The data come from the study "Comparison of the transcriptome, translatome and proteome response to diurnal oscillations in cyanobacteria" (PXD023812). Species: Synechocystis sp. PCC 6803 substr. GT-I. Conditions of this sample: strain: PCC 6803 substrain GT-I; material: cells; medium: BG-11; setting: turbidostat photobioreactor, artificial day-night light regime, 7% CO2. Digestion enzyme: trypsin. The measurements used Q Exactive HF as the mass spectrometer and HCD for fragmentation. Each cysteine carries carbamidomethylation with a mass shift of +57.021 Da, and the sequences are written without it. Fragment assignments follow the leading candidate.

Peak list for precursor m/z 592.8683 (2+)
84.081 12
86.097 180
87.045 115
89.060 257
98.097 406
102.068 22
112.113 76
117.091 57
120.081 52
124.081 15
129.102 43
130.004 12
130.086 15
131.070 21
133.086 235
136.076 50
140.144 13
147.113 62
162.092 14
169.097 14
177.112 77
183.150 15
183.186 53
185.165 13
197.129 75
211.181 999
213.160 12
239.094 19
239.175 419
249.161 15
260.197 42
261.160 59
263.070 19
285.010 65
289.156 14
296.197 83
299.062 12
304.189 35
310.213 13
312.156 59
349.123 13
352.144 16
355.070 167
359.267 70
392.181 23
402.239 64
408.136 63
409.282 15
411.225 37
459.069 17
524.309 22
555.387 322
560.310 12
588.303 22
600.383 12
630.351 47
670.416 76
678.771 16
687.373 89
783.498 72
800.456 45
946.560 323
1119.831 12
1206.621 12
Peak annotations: y1+ +K 147.113, y2+ +L 260.197, y3+ +V 359.267, y5+ +PV 555.387, y6+ +D 670.416, y7+ +I 783.498, y8+ +Y 946.560, b2+ +(+26.02)-LV 239.175, b3+ +Y 402.239, b5+ +ID 630.351, y1-H2O+ 129.102, y1-NH3+ 130.086, a1+ 112.113, a2+ 211.181, VL-CO internal 185.165, PV internal 197.129, VL internal 213.160, PVV internal 296.197, DPV internal 312.156, YID internal 392.181, PVVL internal 409.282, DPVV internal 411.225, imm(K-NH3) 84.081, imm(L/I) 86.097, imm(Y) 136.076
Putative peptide: (+26.02)-LVYIDPVVLK, 0.85; else another sequence or form, 0.15
Precursor error: +0.3 ppm